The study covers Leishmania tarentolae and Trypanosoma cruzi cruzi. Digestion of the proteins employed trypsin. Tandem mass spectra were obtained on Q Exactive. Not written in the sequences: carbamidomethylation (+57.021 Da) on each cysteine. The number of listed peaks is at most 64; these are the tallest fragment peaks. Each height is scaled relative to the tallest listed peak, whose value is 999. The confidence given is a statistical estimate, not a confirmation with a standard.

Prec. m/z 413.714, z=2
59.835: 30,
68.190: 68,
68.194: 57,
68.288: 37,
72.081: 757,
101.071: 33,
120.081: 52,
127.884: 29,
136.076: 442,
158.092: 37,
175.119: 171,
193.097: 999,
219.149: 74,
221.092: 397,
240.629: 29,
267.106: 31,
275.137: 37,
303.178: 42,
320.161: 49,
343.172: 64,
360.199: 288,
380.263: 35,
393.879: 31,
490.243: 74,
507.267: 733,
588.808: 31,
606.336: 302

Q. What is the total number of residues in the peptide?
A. Residues: 7.

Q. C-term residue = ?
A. That is arginine (R).

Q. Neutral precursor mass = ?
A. Computed: 825.413 Da. Method: (m/z − 1.00728) × 2.

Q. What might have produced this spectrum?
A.
1) GYVFGQR | 0.99

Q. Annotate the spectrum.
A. 175.119 [y1+], 303.178 [y2+], 360.199 [y3+], 507.267 [y4+], 606.336 [y5+], 221.092 [b2+], 320.161 [b3+], 158.092 [y1-NH3+], 343.172 [y3-NH3+], 490.243 [y4-NH3+], 193.097 [a2+], 72.081 [V immonium], 101.071 [Q immonium], 120.081 [F immonium], 136.076 [Y immonium]

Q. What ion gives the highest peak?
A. The ion a2+ accounts for m/z 193.097: the first 2 residues (GY), charge 1+, minus CO.

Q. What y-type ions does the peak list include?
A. y1, y2, y3, y4 and y5.

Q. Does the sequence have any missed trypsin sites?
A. None were missed.

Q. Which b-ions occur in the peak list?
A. b2 and b3.